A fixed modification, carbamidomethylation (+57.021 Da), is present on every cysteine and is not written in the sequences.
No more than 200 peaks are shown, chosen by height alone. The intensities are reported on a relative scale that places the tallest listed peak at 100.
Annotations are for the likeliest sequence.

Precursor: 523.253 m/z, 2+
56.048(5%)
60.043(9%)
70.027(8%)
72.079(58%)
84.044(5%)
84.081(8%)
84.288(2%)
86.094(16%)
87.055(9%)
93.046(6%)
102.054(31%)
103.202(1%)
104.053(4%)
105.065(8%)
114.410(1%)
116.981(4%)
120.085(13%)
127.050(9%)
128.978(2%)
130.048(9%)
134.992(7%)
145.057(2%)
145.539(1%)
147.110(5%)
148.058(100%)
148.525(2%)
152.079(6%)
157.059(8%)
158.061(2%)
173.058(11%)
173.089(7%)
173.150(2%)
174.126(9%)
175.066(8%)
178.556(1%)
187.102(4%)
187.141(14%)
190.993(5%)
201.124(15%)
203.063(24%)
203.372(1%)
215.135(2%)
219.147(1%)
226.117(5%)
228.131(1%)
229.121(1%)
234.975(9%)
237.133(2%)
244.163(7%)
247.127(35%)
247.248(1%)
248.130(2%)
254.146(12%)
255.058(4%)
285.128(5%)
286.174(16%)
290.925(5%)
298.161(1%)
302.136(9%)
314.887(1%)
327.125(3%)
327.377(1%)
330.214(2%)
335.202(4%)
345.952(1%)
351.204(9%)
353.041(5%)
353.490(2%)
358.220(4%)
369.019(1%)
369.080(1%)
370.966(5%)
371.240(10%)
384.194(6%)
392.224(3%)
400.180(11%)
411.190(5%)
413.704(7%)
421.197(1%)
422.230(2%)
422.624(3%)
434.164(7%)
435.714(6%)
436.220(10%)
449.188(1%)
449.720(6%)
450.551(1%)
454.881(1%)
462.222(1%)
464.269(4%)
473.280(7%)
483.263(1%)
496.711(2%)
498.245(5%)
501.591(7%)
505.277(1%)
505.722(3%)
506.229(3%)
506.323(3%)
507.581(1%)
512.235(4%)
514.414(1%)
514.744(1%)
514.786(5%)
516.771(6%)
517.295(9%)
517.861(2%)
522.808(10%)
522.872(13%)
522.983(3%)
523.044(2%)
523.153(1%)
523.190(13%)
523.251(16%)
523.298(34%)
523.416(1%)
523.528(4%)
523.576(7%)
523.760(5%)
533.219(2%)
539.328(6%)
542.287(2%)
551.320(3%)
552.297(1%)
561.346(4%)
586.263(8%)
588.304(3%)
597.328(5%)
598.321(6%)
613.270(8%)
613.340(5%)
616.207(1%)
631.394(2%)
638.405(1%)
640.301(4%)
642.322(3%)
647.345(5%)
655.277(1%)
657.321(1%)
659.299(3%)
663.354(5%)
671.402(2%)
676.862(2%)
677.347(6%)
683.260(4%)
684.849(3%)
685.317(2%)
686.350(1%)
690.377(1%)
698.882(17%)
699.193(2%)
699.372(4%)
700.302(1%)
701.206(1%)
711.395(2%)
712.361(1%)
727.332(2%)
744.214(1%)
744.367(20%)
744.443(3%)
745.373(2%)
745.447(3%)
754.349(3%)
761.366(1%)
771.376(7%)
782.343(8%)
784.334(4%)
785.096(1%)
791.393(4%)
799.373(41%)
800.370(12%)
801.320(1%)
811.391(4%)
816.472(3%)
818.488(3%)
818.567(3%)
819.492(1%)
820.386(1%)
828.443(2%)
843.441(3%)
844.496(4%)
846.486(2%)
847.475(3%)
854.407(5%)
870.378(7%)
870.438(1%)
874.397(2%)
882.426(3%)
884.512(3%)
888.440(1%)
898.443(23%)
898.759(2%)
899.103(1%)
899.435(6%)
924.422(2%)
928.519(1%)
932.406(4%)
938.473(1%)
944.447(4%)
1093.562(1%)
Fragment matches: 72.079 is imm. V | 84.044 is imm. E-H2O | 87.055 is imm. N | 102.054 is imm. E | 130.048 is y1-H2O | 148.058 is y1 | 203.063 is b2 | 229.121 is y2-H2O | 247.127 is y2 | 248.130 is y2 iso1 | 302.136 is b3 | 413.704 is y7-NH3++ | 422.230 is y7++ | 449.720 is b8++ | 498.245 is int. FHVN | 514.744 is parent-NH3++ | 523.251 is parent++ | 586.263 is b5 | 685.317 is b6 | 727.332 is y6-NH3 | 744.367 is y6 | 745.373 is y6 iso1 | 771.376 is a7 | 782.343 is b7-NH3 | 799.373 is b7 | 800.370 is b7 iso1 | 843.441 is y7 | 898.443 is b8
Sequences that fit:
#1 SDVFHVNVE: 95%
Mods: none
Elemental formula: C46H68N12O16
Calculated mass: 1044.4876 Da
From protein: SHSP domain-containing protein (L484_001270, W9T1J8)
Location: 209-217
Observed mass: 1044.491 Da
Residues the ladder does not order: S1-D2, F4-H5

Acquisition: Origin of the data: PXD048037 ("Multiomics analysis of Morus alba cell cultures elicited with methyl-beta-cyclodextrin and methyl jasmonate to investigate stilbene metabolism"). Organism of origin: Morus alba. Enzyme used for proteolysis: trypsin. Spectra from 6550 iFunnel Q-TOF LC/MS, fragmentation method CID.